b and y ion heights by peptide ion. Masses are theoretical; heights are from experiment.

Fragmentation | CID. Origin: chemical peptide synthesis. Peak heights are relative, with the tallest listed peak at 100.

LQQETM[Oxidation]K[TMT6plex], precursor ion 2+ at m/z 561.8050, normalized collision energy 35
242.1499 41 b2
370.2085 22 b3
376.2757 54 y1
377.2043 13 y4²⁺
441.2336 67 y5²⁺
499.2511 30 b4
505.2629 29 y6²⁺
523.3112 48 y2
600.2988 11 b5
624.3588 51 y3
747.3342 19 b6
753.4014 48 y4
881.4600 100 y5

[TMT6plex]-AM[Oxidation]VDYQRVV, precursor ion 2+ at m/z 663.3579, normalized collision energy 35
301.2073 23 b1
373.2558 8 y3
448.2427 46 b2
501.3144 8 y4
547.3112 31 b3
555.2842 62 b7²⁺
604.8184 54 b8²⁺
664.3777 100 y5
779.4046 15 y6
825.4014 15 b5
878.4730 15 y7
953.4600 15 b6
1025.5084 15 y8

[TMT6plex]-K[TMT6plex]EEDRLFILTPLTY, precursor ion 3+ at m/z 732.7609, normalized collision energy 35
283.1288 10 y2
358.7390 1 b2²⁺
480.7737 8 b4²⁺
493.2657 13 y4
594.3134 5 y5
615.3663 1 b6²⁺
688.9006 7 b7²⁺
745.4426 10 b8²⁺
801.9846 33 b9²⁺
845.5133 1 b3
852.5084 100 b10²⁺
901.0349 3 b11²⁺
957.5768 79 b12²⁺
960.5402 4 b4
1008.1007 21 b13²⁺
1236.7351 1 y10

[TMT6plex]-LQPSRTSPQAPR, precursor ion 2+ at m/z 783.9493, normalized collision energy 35
272.1717 12 y2
343.2543 75 b1
471.3128 100 b2
500.2701 4 y9²⁺
548.7965 29 y10²⁺
568.3656 42 b3
612.8258 67 y11²⁺
648.3671 83 b10²⁺
655.3976 46 b4
696.8935 58 b11²⁺
756.3999 100 y7
811.4988 21 b5
912.5464 17 b6
999.5784 38 b7
1096.6312 42 b8
1224.6898 29 b9
1295.7269 62 b10
1392.7797 38 b11

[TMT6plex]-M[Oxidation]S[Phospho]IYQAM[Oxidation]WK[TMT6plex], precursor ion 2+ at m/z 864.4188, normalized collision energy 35
376.2757 46 y1
377.2056 24 b1
544.2040 11 b2
562.3550 42 y2
592.8204 1 y7²⁺
657.2880 4 b3
709.3904 27 y3
780.4276 52 y4
820.3514 38 b4
908.4861 34 y5
948.4099 27 b5
1019.4470 22 b6
1071.5494 100 y6
1166.4824 19 b7
1184.6335 77 y7
1351.6318 11 y8
1352.5618 16 b8

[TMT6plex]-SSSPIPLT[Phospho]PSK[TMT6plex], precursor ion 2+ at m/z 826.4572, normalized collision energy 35
317.2022 2 b1
376.2757 37 y1
404.2343 3 b2
427.7329 4 y5²⁺
463.3078 6 y2
476.2593 3 y6²⁺
491.2663 9 b3
532.8013 3 y7²⁺
560.3605 100 y3
581.3278 3 y8²⁺
588.3190 15 b4
624.8438 5 y9²⁺
668.3597 2 y10²⁺
701.4031 57 b5
741.3745 8 y4
798.4559 42 b6
854.4586 8 y5
911.5400 11 b7
951.5114 22 y6
1064.5955 4 y7
1092.5540 5 b8
1161.6482 8 y8
1189.6067 2 b9
1276.6388 10 b10
1335.7123 3 y10

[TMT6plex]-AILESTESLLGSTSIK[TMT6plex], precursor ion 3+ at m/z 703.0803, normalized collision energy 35
376.2757 96 y1
414.2914 2 b2
489.3598 100 y2
527.3754 2 b3
576.3918 53 y3
656.4180 6 b4
677.4395 14 y4
682.8953 6 y11²⁺
743.4501 6 b5
764.4716 14 y5
821.4930 35 y6
844.4977 2 b6
934.5771 6 y7
973.5403 6 b7
1060.5724 6 b8
1173.6565 6 b9
1286.7405 4 b10

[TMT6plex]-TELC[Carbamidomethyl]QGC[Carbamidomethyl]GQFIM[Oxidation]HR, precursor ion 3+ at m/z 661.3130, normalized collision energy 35
312.1779 29 y2
360.1865 18 y5²⁺
452.7265 18 y7²⁺
459.2133 94 y3
460.2605 82 b2
532.7419 24 y8²⁺
561.2526 24 y9²⁺
572.2973 59 y4
573.3445 100 b3
625.2819 53 y10²⁺
719.3657 65 y5
733.3752 65 b4
847.4243 18 y6
861.4338 47 b5
904.4458 65 y7
918.4553 35 b6
1064.4764 12 y8
1078.4858 18 b7
1121.4979 18 y9
1135.5073 6 b8
1263.5659 12 b9

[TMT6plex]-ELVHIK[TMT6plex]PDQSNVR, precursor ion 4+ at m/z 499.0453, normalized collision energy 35
175.1190 1 y1
274.1874 1 y2
354.7157 47 b4²⁺
359.2128 2 b1
393.5936 100 b6³⁺
408.2039 18 y7²⁺
411.2578 14 b5²⁺
425.9445 26 b7³⁺
464.2868 44 b8³⁺
472.2969 5 b2
475.2623 21 y4
545.6562 2 y12³⁺
571.3653 26 b3
573.9980 4 b11³⁺
586.8329 27 y8²⁺
589.8867 16 b6²⁺
603.3209 16 y5
607.0208 5 b12³⁺
643.3749 30 y9²⁺
708.4242 5 b4
711.9044 4 y10²⁺
718.3478 2 y6
815.4006 25 y7
817.9806 2 y12²⁺

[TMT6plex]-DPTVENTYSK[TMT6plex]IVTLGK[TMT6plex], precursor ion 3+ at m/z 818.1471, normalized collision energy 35
273.6943 4 y3²⁺
345.1971 25 b1
376.2757 5 y1
433.2972 16 y2
543.2976 2 b3
546.3813 10 y3
608.9233 5 y7²⁺
642.3660 5 b4
647.4290 23 y4
652.4393 8 y8²⁺
733.9709 4 y9²⁺
746.4974 23 y5
771.4086 7 b5
784.4948 4 y10²⁺
797.4299 15 b10²⁺
841.5163 10 y11²⁺
853.9719 20 b11²⁺
859.5814 10 y6
885.4515 3 b6
903.5061 19 b12²⁺
906.0376 8 y12²⁺
954.0300 16 b13²⁺
955.5718 6 y13²⁺
986.4992 3 b7
1006.0956 2 y14²⁺
1010.5720 10 b14²⁺
1039.0828 6 b15²⁺
1054.6219 100 y15²⁺
1149.5625 31 b8
1216.8394 1 y7
1236.5946 2 b9
1303.8713 3 y8

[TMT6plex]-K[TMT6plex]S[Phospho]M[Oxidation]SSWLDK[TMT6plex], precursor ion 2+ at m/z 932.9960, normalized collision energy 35
376.2757 24 y1
491.3027 2 y2
587.4281 5 b1
604.3867 2 y3
631.3063 1 b6²⁺
745.3618 9 b8²⁺
790.4661 3 y4
877.4981 5 y5
901.4619 100 b3
964.5301 1 y6
1111.5656 3 y7
1374.6893 1 b7
1489.7162 14 b8

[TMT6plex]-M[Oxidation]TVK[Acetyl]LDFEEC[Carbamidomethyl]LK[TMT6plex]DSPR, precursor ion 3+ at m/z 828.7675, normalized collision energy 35
272.1717 3 y2
359.2037 43 y3
377.2056 1 b1
472.7899 5 y6²⁺
474.2307 3 y4
552.8053 17 y7²⁺
577.3217 3 b3
617.3266 15 y8²⁺
681.8479 4 y9²⁺
690.8495 2 b9²⁺
747.4272 5 b4
755.3821 94 y10²⁺
770.8649 4 b10²⁺
812.8956 5 y11²⁺
860.5113 4 b5
869.4376 3 y12²⁺
944.5726 1 y6
954.4904 8 y13²⁺
975.5382 27 b6
1004.0245 12 y14²⁺
1006.0359 4 b12²⁺
1054.5483 19 y15²⁺
1063.5493 100 b13²⁺
1104.6033 1 y7
1107.0653 7 b14²⁺
1122.6067 1 b7
1155.5917 4 b15²⁺
1251.6493 2 b8
1380.6919 2 b9

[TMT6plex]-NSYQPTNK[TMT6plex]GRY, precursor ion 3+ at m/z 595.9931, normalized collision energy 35
338.1823 3 y2
344.2131 16 b1
376.7345 12 y4²⁺
395.2037 9 y3
431.2452 45 b2
433.7559 18 y5²⁺
484.2798 3 y6²⁺
532.8062 55 y7²⁺
678.3671 25 y9²⁺
696.3878 24 b8²⁺
721.8831 52 y10²⁺
722.3671 100 b4
724.8986 30 b9²⁺
752.4617 3 y4
819.4199 3 b5
866.5046 10 y5
920.4675 3 b6
967.5522 4 y6
1034.5105 7 b7
1064.6050 25 y7
1192.6636 1 y8